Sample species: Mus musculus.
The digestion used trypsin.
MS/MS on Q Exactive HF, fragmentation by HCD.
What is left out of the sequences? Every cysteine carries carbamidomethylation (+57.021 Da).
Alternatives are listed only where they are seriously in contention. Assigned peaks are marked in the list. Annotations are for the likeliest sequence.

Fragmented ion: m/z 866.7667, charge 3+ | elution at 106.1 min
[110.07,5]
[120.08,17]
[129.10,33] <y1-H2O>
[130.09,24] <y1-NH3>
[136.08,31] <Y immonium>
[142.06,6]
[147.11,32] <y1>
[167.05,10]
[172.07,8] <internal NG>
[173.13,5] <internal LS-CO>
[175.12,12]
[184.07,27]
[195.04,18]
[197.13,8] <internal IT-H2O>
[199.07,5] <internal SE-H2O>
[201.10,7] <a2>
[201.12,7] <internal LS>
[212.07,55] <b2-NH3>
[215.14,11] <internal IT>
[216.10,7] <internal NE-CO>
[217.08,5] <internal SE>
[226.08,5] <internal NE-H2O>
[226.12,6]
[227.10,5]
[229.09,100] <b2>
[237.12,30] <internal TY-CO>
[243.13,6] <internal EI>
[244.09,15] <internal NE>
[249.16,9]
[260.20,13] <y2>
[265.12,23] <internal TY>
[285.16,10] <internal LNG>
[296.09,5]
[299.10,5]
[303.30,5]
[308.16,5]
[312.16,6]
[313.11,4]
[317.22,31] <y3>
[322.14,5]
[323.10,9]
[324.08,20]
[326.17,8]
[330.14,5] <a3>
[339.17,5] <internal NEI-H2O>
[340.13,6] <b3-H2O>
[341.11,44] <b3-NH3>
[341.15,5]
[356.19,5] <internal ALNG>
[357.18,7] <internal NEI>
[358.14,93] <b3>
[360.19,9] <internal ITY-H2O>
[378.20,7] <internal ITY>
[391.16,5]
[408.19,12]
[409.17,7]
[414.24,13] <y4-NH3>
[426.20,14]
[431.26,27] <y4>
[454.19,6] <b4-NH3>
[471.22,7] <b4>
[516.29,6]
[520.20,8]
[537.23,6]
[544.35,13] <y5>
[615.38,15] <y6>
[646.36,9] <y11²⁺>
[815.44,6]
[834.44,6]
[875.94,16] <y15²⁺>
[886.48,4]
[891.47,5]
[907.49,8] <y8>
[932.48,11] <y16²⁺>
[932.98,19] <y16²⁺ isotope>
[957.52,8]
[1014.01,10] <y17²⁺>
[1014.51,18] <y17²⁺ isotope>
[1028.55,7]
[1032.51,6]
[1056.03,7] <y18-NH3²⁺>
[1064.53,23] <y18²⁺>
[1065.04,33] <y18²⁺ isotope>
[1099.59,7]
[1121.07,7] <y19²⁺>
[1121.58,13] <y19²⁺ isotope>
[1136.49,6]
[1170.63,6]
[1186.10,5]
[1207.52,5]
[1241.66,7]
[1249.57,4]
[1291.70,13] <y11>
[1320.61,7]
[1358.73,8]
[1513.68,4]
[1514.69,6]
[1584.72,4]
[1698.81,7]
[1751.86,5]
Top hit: NNEITYLSEQDLRDYEALNGLK (0.99)
Error: +6.7 ppm
Bond coverage: 14 of 21
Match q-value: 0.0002
Species: Mus musculus
Order taken from the database: S8-D11, L12-D14, Y15-E16